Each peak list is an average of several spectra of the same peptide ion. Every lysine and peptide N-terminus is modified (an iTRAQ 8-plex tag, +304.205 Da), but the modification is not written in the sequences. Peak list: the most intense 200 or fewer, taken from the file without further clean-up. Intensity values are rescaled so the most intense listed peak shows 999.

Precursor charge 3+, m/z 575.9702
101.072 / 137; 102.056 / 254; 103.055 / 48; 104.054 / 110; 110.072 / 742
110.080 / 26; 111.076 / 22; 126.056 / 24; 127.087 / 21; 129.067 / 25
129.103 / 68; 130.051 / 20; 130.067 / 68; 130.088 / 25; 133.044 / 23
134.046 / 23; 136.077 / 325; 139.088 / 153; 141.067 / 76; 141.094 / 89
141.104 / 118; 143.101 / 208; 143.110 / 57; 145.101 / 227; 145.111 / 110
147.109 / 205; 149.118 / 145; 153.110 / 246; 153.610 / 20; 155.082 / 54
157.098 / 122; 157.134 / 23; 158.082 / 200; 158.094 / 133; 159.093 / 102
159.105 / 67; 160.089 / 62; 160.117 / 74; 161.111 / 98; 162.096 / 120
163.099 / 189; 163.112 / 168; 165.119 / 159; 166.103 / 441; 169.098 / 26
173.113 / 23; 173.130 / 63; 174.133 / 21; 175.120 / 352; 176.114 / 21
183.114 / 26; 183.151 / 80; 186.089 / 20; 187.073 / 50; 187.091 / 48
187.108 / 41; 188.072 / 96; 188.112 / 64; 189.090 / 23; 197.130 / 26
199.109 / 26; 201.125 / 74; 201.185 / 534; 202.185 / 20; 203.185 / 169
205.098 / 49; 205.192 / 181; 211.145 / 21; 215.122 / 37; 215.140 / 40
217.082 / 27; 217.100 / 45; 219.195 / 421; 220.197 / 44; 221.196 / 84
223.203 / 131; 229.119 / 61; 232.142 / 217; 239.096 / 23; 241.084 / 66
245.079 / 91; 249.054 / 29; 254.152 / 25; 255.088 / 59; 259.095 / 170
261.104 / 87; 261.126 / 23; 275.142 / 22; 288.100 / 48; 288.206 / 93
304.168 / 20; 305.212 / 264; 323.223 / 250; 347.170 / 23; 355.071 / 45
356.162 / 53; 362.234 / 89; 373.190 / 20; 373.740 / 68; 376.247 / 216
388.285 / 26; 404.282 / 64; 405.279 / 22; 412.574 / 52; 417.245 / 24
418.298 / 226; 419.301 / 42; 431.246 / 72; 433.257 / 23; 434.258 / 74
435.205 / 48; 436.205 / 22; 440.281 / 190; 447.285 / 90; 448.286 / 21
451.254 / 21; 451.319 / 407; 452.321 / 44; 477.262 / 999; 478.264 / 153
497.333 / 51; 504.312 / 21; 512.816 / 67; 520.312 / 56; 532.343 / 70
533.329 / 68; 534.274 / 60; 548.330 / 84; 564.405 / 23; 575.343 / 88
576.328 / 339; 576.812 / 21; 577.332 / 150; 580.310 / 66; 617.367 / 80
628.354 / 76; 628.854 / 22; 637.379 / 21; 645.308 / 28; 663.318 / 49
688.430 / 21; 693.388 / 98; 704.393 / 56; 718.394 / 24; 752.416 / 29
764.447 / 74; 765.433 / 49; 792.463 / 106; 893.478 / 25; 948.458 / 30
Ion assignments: y1 = 175.12 | y2 = 288.21 | y3 = 417.25 | y5 = 617.37 | y6 = 764.45 | y7 = 893.48 | b1 = 376.25 | b2 = 447.29 | b4 = 704.39 | y1-NH3 = 158.09 | immonium Q = 101.07 | immonium E = 102.06 | cleaved tag = 305.21 | b2 13C = 448.29
Interpretation: AAQEEEFSLELR
Confidence: high, 90%
Next best: -
Modified residues: only the fixed ones
Calculated mass: 1724.8888 Da
Cleavages seen: 9 of 11
Protein: RNA polymerase-binding transcription factor DksA (dksA, P0ABS1)
Organism: Escherichia coli

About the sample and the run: Sample organism: Escherichia coli. Peptides were fragmented with HCD.